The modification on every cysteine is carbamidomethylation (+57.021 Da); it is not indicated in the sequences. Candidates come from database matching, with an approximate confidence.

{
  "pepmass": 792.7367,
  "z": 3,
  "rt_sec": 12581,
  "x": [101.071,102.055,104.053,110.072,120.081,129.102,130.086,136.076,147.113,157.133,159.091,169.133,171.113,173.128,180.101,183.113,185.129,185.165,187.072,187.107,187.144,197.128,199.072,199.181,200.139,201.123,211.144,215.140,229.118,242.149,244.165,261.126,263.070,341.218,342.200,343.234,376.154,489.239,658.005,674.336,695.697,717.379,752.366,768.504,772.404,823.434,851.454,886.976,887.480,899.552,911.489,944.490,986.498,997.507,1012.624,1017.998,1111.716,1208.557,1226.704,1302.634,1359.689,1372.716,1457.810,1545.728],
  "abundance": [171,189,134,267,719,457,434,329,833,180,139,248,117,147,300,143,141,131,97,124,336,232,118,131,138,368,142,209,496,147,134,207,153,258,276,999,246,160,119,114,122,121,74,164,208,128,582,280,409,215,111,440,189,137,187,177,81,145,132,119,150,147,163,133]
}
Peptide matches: {"LDLM[Oxidation]DAGTDAMDVLMGRVIPVK": "99%"}
Mods: oxidation on M4; Molecular formula: C101H174N26O33S3; Monoisotopic mass: 2375.1899 Da; Bonds covered: 11 of 21; Protein: Dynamin-1-like protein (DNM1L, O00429); Location: 217-238; Measured neutral mass: 2375.188 Da; Stretches of unproven order: L1-D2, G7-D12, G16-I19, P20-V21
Explained peaks: 104.053 -> imm. M; 129.102 -> y_1-H2O; 130.086 -> y_1-NH3; 147.113 -> y_1; 201.123 -> a_2; 229.118 -> b_2; 342.200 -> b_3; 343.234 -> y_3; 376.154 -> int(DLM[Oxidation]); 489.239 -> b_4; 768.504 -> y_7; 851.454 -> y_16++; 886.976 -> y_17++; 887.480 -> y_17++ 13C; 899.552 -> y_8; 944.490 -> y_18++; 1012.624 -> y_9; 1017.998 -> y_19++; 1111.716 -> y_10

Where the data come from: Origin (species): Homo sapiens. Conditions of this sample: method: Q Exactive, LC-MS/MS. Enzymatic digestion was performed using trypsin. The method of fragmentation was HCD.